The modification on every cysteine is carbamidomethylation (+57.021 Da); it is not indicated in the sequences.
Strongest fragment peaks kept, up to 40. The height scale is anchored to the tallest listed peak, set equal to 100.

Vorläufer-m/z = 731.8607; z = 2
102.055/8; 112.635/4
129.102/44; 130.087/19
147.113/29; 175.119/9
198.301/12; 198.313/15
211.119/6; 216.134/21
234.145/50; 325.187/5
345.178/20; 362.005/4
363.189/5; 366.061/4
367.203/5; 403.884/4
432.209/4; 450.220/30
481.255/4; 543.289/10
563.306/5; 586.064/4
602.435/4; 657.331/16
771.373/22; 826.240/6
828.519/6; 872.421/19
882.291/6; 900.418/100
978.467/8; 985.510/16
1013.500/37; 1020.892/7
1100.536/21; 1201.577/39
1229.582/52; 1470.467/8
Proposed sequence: ARDTVNNELSESK
Assignment confidence: 99%
PTMs: none
Calculated monoisotopic mass: 1461.7059 Da
Backbone bonds with an ion: 8 of 12
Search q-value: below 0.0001
Protein: Putative prefoldin subunit (G4VL14)
Taxon: Schistosoma mansoni
Matched peaks:
mz,ion
102.055,imm. E
129.102,y1-H2O+
130.087,y1-NH3+
147.113,y1+
211.119,b2-NH3+
216.134,y2-H2O+
234.145,y2+
345.178,y3-H2O+
363.189,y3+
432.209,y4-H2O+
450.220,y4+
543.289,b5+
563.306,y5+
657.331,b6+
771.373,b7+
872.421,a8+
900.418,b8+
985.510,a9+
1013.500,b9+
1100.536,b10+
1201.577,a11+
1229.582,b11+

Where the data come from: This one is from Schistosoma mansoni. Experimental condition: material: esophageal fragment; time: adult, 45 days after mouse infection. Cleavage enzyme: trypsin.